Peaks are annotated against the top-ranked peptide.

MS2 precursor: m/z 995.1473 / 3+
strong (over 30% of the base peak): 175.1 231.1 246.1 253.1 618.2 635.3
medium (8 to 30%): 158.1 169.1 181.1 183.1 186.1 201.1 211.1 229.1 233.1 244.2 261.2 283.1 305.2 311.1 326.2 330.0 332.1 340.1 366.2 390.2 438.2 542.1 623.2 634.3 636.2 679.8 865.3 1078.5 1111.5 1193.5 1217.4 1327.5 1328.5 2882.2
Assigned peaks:
  158.1 y1-NH3 or a2
  169.1 b2-NH3
  175.1 y1
  186.1 b2
  229.1 y2-NH3
  246.1 y2
  305.2 b3-H2O
  438.2 b4
  618.2 y5-NH3
  634.3 b11++
  635.3 y5
  636.2 y5 isotope
  865.3 y7
  1111.5 y9
  1217.4 y20++
  1327.5 y11
  1328.5 y11 isotope
Best match: GKHDIEGNRLFYLISEDMTEPYEAR
Chance of being right: 0.90
Molecular formula: C131H199N35O43S; Precursor mass error: +0.6 ppm; Share of listed intensity explained: 45%; Bond coverage: 10 of 24; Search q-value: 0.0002; From protein: Toxin-antitoxin biofilm protein TabA (tabA, P0AF96); Location: 35-59; Protein's organism: Escherichia coli; Order not shown by the fragments: G1-K2, H3-D4, E6-F11, Y12-I14, S15-E16, D17-M18, T19-E20, P21-E23

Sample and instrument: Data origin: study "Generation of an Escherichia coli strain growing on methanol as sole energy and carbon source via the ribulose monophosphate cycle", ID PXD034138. organism=Escherichia coli. Conditions of this sample: material: cells. For digestion, trypsin was used. Spectra were acquired on Orbitrap Fusion Lumos. Fragment tolerance: 0.5 m/z.